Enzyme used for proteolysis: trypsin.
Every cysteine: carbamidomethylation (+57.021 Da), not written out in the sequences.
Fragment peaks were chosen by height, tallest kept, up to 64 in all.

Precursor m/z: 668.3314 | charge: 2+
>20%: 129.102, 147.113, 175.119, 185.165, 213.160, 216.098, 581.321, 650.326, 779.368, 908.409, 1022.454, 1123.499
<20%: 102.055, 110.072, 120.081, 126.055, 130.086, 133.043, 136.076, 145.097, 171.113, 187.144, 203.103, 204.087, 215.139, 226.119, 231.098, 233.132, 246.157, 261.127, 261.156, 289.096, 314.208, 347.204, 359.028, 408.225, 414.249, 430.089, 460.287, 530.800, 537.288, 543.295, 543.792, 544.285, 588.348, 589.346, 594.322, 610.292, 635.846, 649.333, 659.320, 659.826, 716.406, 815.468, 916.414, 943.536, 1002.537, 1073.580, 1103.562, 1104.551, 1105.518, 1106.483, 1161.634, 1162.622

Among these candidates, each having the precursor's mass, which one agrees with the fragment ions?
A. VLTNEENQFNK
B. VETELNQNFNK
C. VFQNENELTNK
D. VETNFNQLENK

The answer is A. Matched b and y ions per candidate: 10 for A, 4 for B, 2 for C and 2 for D.

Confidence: 99%
Marked peaks: 102.06 = Imm-E, 120.08 = Imm-F, 129.10 = y1-H2O, 130.09 = y1-NH3, 147.11 = y1, 185.17 = a2, 187.14 = LT-CO internal, 213.16 = b2, 215.14 = LT internal, 216.10 = TN internal, 261.16 = y2, 314.21 = b3, 408.23 = y3, 650.33 = y5, 659.32 = parent-H2O^2, 659.83 = parent-H2O^2 M+1, 779.37 = y6, 908.41 = y7, 1022.45 = y8, 1106.48 = y9-NH3, 1123.50 = y9